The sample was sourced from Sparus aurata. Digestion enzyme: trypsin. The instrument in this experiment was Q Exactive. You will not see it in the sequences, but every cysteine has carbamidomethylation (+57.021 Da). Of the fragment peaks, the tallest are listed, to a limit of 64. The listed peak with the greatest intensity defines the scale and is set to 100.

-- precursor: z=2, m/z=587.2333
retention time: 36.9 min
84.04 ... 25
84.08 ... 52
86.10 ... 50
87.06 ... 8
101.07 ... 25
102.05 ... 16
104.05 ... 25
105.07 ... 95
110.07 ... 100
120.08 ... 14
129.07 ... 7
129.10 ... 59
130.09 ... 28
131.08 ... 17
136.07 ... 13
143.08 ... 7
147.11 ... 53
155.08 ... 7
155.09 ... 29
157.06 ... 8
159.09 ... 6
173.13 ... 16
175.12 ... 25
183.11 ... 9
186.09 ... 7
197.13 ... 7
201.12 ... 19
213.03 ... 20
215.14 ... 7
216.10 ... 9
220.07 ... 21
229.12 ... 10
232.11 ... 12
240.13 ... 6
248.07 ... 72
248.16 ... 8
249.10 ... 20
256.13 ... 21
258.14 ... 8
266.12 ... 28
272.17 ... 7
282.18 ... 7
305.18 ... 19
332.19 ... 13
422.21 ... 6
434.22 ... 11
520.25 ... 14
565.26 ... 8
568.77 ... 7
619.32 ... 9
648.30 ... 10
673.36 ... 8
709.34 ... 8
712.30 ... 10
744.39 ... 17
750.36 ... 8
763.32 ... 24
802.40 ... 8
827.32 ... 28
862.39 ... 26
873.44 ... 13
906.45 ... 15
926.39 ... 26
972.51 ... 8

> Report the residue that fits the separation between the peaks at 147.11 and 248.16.
The match is threonine (T): gap 101.05, residue mass 101.05.

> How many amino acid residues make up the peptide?
The peptide has 10 residues.

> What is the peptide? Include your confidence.
SCVDM(ox)MEGTK
Estimated confidence: high

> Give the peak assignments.
84.04 [imm E-H2O], 84.08 [imm K-NH3], 102.05 [imm E], 104.05 [imm M], 129.10 [y1-H2O], 130.09 [y1-NH3], 147.11 [y1], 220.07 [a2], 248.07 [b2], 248.16 [y2], 305.18 [y3], 434.22 [y4], 565.26 [y5], 648.30 [y6-CH4SO], 712.30 [y6], 763.32 [y7-CH4SO], 827.32 [y7], 862.39 [y8-CH4SO], 926.39 [y8]